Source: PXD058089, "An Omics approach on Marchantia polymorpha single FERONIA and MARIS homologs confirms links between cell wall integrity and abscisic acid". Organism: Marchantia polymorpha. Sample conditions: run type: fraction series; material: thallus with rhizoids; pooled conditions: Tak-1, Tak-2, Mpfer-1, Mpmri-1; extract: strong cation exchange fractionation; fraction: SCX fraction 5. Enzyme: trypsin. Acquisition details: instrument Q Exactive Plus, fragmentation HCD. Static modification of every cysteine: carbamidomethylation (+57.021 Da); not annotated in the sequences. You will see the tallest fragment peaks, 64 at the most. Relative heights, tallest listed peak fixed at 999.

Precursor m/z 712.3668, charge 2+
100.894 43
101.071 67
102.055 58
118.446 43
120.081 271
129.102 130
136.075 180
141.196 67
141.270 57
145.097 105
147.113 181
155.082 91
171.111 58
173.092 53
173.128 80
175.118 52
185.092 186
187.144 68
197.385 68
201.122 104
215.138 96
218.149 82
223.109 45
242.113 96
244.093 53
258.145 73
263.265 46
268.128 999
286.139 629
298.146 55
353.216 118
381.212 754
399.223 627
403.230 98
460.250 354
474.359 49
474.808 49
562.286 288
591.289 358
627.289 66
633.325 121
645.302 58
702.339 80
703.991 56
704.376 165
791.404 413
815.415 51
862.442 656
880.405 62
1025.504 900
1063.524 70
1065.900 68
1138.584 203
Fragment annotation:
147.113	y1
218.149	y2
403.230	y5
460.250	y6
591.289	y7
704.376	y8
791.404	y9
862.442	y10
1025.504	y11
1138.584	y12
185.092	b2
286.139	b3
399.223	b4
562.286	b5
633.325	b6
129.102	y1-H2O
201.122	y2-NH3
268.128	b3-H2O
381.212	b4-H2O
702.339	b7-H2O
258.145	a3
145.097	AT-CO internal
155.082	AT-H2O internal
173.092	AT internal
187.144	TL-CO internal
215.138	TL internal
136.075	imm. Y
Top candidate: (+42.01)-AATLYASLMGGGAAK (99%)
PTMs: acetylation on the N-terminus | Molecular formula: C62H102N16O20S | Monoisotopic mass: 1422.7177 Da | Bond coverage: 11 of 14 | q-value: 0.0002